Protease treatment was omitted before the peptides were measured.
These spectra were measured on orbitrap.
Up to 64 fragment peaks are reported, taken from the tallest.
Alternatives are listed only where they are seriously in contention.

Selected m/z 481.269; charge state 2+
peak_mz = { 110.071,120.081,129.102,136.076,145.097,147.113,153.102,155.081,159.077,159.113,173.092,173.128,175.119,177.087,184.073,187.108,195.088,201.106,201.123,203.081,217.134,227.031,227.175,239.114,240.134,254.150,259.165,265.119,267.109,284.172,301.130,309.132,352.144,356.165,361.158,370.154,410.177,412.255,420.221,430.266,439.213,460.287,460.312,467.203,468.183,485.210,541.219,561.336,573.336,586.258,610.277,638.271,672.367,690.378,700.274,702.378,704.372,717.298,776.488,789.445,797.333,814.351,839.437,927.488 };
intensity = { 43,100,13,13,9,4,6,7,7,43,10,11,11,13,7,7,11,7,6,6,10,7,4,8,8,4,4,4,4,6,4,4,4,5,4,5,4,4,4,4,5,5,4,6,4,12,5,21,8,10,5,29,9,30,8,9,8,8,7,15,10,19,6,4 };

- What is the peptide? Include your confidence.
  ATVETTIAR - 0.99

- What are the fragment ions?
  145.097 a2, 155.081 b2-H2O, 173.092 b2, 175.119 y1, 254.150 b3-H2O, 460.287 y4, 561.336 y5, 672.367 y6-H2O, 690.378 y6, 789.445 y7

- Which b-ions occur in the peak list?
  b2.